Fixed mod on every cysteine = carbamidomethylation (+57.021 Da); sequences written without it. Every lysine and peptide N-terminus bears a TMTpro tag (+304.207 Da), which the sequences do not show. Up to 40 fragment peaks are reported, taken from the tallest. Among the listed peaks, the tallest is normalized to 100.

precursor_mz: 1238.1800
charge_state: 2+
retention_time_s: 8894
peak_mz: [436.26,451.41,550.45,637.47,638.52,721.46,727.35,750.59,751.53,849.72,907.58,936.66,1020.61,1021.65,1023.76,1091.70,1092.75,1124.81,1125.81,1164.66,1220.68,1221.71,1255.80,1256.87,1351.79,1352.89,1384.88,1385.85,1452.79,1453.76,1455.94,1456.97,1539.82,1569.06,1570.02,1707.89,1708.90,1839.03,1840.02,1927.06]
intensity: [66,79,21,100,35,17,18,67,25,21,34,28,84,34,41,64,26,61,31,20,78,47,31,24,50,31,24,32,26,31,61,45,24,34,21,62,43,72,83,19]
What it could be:
* MPTSWLAEMTSSVISVK, probability 0.99
Modified residues: only the fixed ones | Monoisotopic mass: 2474.3410 Da | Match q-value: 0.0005 | From protein: Coxsackievirus and adenovirus receptor (CXADR, P78310) | Residues: 184-200 | Order not shown by the fragments: P2-S4
Peaks accounted for: b1 at 436.26; y1 at 451.41; y2 at 550.45; y3 at 637.47; y3+i at 638.52; b4 at 721.46; y4 at 750.59; y4+i at 751.53; y5 at 849.72; b5 at 907.58; y6 at 936.66; b6 at 1020.61; b6+i at 1021.65; y7 at 1023.76; b7 at 1091.70; b7+i at 1092.75; y8 at 1124.81; y8+i at 1125.81; b8 at 1220.68; b8+i at 1221.71; y9 at 1255.80; y9+i at 1256.87; b9 at 1351.79; b9+i at 1352.89; y10 at 1384.88; b10 at 1452.79; y11 at 1455.94; y11+i at 1456.97; b11 at 1539.82; y12 at 1569.06; y12+i at 1570.02; b13-18 at 1707.89; b13-18+i at 1708.90; b14 at 1839.03; b14+i at 1840.02

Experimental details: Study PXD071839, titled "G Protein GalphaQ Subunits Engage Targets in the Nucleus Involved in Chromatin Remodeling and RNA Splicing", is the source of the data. Species: Homo sapiens. Proximity labeling screen to identify signaling partners of the G protein alpha subunit Galphaq in HEK293A cells using TurboID fused to wild-type or constitutively active (Q209L) Galphaq, with a plasma membrane-targeted TurboID-CaaX as a non-specific control, each in triplicate. Biotinylated proteins were captured by streptavidin and quantified by TMT10plex multiplexed LC-MS/MS. Recorded for this sample: strain: HEK293A; material: cells; extract: streptavidin pulldown of biotinylated proteins; multiplexed conditions: Galphaq(Q209L)-TurboID, Galphaq(wild type)-TurboID, TurboID-CaaX control. Enzyme used for proteolysis: trypsin. Instrument = Orbitrap Fusion; fragmentation = CID. Fragments were measured at unit resolution, so match them within 0.5 m/z.